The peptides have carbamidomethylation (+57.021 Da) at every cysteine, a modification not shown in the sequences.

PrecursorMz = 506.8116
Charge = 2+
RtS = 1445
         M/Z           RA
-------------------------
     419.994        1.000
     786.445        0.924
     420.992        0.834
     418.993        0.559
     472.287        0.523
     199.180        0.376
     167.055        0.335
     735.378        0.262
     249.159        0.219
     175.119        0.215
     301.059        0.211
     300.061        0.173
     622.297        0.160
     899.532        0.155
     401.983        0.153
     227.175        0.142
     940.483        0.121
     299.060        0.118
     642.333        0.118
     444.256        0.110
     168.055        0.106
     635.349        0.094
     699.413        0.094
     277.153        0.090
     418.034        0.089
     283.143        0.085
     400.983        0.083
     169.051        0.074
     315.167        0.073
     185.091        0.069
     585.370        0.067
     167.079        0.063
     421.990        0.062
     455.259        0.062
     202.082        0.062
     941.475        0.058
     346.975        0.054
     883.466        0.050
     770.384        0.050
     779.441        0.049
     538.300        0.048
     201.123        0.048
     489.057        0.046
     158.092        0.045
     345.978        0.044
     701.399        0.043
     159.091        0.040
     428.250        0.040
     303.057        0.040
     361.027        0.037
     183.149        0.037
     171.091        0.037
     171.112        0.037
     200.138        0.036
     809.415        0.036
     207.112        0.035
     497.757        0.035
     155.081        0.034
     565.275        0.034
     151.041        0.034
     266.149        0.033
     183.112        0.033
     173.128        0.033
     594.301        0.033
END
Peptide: ILSNIPISR
Probability correct: 0.95
PTMs: none | Chemical formula: C45H81N13O13 | Mass error: +1.0 ppm | Precursor neutral mass: 1011.609 Da
Fragment annotation: 786.445 = y(7), 472.287 = y(4), 199.180 = a(2), 175.119 = y(1), 899.532 = y(8), 227.175 = b(2), 699.413 = y(6), 315.167 = internal LSN, 585.370 = y(5), 455.259 = y(4)-NH3, 158.092 = y(1)-NH3, 428.250 = b(4)

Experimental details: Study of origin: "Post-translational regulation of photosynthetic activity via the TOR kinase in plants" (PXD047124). The specimen is from Nicotiana benthamiana. The study asks how TOR kinase regulates the chloroplast ppGpp synthase RSH3. Proteomic runs in Nicotiana benthamiana leaves test proximity labelling of proteins by TurboID-LST8 against a TurboID-YFP control (with or without co-expressed RSH3-GFP, 30 min or 2 h biotin). They also map phosphosites on immunoprecipitated RSH3 N-terminal region-GFP after TOR inhibition with AZD-8055 or a mock control. Experimental condition: material: leaf; treatment: biotin labelling; time: 30 min; extract: streptavidin enrichment of biotinylated proteins. The digestion used trypsin. The instrument was Q Exactive, and the fragmentation method was HCD.